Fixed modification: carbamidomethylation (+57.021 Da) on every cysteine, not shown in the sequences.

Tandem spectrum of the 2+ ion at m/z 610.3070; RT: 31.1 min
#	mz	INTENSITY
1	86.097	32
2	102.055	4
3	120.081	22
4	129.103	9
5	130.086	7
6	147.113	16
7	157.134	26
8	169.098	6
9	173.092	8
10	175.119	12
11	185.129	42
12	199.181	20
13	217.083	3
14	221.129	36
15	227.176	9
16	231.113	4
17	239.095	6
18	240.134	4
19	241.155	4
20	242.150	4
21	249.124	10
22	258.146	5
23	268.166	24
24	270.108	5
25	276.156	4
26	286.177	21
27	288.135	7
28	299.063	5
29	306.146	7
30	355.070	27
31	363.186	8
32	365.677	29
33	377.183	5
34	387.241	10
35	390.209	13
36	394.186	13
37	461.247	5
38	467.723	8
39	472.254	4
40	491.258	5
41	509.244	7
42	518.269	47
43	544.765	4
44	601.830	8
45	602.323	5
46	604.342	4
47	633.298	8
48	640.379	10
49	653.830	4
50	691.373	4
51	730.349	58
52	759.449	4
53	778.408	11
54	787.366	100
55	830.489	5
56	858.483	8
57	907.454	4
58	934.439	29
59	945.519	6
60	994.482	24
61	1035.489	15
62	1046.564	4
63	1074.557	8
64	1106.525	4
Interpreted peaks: 86.097 = imm L/I; 120.081 = imm F; 157.134 = a2; 173.092 = int(AT); 175.119 = y1; 185.129 = b2; 221.129 = int(TF-CO); 231.113 = int(TF-H2O); 249.124 = int(TF); 268.166 = b3-H2O; 270.108 = int(GPD); 286.177 = b3; 288.135 = int(TFG-H2O); 306.146 = int(TFG); 365.677 = y8^2; 377.183 = int(ATFG); 390.209 = y4; 394.186 = y9^2; 461.247 = y5; 467.723 = y10^2; 472.254 = b5-H2O; 509.244 = y11-H2O^2; 518.269 = y6; 544.765 = y12-H2O^2; 633.298 = y7; 730.349 = y8; 787.366 = y9; 934.439 = y10; 1035.489 = y11; 1106.525 = y12
Rank 1: LATFGPDGAGASR
Match confidence: near certain
Mods: none | Chemical formula: C52H82N16O18 | Monoisotopic mass: 1218.5993 Da | Bond coverage: 10 of 12 | Source protein: Monooxygenase (FRAAL4802, Q0RGE4) | Location: 274-286 | Protein's organism: Frankia alni | Observed mass: 1218.599 Da | Order not shown by the fragments: G10-S12
Probably co-isolated: LLSESSISAGTR [z=2] - 227.176 = b2; 491.258 = y5; 604.342 = y6; 691.373 = y7; 778.408 = y8; 907.454 = y9; 994.482 = y10

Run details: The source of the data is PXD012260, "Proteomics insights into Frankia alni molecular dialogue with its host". Organism(s): Frankia alni ACN14a. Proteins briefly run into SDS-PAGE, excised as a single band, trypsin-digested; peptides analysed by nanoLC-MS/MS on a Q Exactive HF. Conditions of this sample: strain: ACN14a. Digest: trypsin.